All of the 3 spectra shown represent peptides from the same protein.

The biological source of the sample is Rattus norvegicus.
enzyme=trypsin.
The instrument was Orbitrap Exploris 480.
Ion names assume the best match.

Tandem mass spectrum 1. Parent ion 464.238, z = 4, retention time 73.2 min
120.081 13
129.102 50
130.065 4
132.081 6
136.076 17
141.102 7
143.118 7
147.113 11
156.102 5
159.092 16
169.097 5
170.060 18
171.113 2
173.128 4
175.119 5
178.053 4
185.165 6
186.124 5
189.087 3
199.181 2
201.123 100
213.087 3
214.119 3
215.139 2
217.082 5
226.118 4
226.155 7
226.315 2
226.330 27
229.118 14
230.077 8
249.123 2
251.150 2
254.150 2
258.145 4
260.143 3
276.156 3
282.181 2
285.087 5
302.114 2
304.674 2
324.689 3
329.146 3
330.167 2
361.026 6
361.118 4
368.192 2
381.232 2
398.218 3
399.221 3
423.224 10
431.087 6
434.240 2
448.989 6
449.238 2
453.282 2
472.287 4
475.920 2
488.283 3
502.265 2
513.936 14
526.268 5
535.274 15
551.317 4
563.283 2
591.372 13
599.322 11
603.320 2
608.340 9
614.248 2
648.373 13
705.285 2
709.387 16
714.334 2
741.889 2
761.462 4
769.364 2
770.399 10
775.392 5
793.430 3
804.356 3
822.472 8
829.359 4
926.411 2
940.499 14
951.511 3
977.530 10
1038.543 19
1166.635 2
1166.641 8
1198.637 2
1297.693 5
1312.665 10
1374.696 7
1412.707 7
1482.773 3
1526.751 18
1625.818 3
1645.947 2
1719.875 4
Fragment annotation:
y1: 147.113
y2: 276.156
y3: 423.224
y4: 551.317
y5: 608.340
y5 2+: 304.674
y6: 709.387
y7: 822.472
y8: 951.511
y9: 1038.543
y10: 1166.641
y11: 1297.693
y12: 1412.707
y13: 1526.751
y14: 1625.818
b2: 229.118
y1-H2O: 129.102
y2-H2O: 258.145
a2: 201.123
int(VND): 329.146
int(SEL): 330.167
int(NDM): 361.118
int(TGKF): 434.240
Imm-F: 120.081
Peptide: DLVNDMKSELTGKFEK (prob. 99%)
Probable co-eluting peptide: M(ox)GIGGLDKEFSDIFRR, 4+, precursor 464.99. Ions: y1 175.119, y4 591.372, y6 793.430, y7 940.499, y10 1312.665, y12 1482.773

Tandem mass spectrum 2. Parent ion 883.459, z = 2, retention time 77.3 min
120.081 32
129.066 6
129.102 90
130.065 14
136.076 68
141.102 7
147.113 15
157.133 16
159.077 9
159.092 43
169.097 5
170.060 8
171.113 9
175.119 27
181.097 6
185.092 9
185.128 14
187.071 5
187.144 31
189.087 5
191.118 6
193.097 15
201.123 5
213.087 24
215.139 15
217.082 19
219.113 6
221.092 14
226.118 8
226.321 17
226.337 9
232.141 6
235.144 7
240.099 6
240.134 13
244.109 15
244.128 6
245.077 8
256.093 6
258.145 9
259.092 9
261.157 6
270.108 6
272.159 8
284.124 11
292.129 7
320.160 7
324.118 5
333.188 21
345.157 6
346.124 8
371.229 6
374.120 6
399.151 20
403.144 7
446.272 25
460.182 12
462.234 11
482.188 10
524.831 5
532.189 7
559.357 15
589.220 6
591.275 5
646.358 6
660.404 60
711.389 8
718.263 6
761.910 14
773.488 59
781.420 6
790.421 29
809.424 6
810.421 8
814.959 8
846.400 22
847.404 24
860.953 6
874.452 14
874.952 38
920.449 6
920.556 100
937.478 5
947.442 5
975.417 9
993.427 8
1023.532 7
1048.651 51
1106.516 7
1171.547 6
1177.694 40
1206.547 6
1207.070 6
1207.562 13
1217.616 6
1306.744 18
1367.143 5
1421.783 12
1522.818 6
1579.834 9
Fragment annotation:
y1: 175.119
y3: 333.188
y4: 446.272
y5: 559.357
y6: 660.404
y7: 773.488
y8: 920.556
y9: 1048.651
y9 2+: 524.831
y10: 1177.694
y11: 1306.744
y12 2+: 711.389
y13: 1522.818
y13 2+: 761.910
y14: 1579.834
y14 2+: 790.421
b2: 244.109
b3: 345.157
b4: 460.182
b6: 718.263
b8: 993.427
b9: 1106.516
b10: 1207.562
y14-H2O 2+: 781.420
b8-H2O: 975.417
parent-H2O 2+: 874.452
parent-NH3 2+: 874.952
int(GT): 159.077
int(LG): 171.113
int(IT-CO): 187.144
int(TD-CO): 189.087
int(IT): 215.139
int(TD): 217.082
int(EK-H2O): 240.134
int(DE): 245.077
int(EK): 258.145
int(EE): 259.092
int(LGT): 272.159
int(TDE): 346.124
int(DEE): 374.120
int(GTDE): 403.144
Imm-F: 120.081
Imm-W: 159.092
Peptide: WGTDEEKFITILGTR (prob. 99%)

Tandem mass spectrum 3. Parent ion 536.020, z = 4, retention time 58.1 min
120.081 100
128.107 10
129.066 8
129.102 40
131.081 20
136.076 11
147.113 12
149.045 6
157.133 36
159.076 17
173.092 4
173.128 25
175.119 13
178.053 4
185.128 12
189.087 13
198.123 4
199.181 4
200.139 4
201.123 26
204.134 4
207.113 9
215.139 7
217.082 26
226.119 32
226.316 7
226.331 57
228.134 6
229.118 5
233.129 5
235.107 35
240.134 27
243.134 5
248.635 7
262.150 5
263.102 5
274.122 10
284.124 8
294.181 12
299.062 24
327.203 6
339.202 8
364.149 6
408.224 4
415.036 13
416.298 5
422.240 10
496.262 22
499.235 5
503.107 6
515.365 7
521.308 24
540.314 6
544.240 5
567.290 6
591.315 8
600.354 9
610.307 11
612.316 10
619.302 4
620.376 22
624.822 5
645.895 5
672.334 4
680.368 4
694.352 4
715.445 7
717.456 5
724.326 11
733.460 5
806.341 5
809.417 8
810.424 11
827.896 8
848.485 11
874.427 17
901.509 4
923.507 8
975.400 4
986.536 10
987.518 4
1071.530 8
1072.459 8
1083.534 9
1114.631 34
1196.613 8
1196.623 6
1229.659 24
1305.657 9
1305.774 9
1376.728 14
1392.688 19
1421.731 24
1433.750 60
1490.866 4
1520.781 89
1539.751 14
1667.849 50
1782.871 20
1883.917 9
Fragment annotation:
y1: 147.113
y3: 416.298
y4: 515.365
y6: 715.445
y8: 901.509
y10: 1114.631
y11: 1229.659
y12: 1376.728
y13: 1433.750
y14: 1520.781
y15: 1667.849
y16: 1782.871
y17: 1883.917
b2: 159.076
y1-H2O: 129.102
y3-NH3 2+: 200.139
b3-H2O: 240.134
a2: 131.081
int(TDF): 364.149
Imm-F: 120.081
Peptide: GTVTDFSGFDGRADAEVLRK (prob. 99%)
Probable co-eluting peptide: ALPQIC(cam)LLSNPHSR, 3+, precursor 535.96. Ions: y1 175.119, b2 185.128, y2 262.150, y4 496.262, y5 610.307, y7 810.424, y8 923.507, y9 1083.534, y10 1196.623, y12 1421.731

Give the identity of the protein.
Annexin A5 (Anxa5, P14668).

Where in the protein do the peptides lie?
GTVTDFSGFDGRADAEVLRK (5-24), DLVNDMKSELTGKFEK (62-77), WGTDEEKFITILGTR (185-199).

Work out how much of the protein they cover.
16% (51 of 319 residues).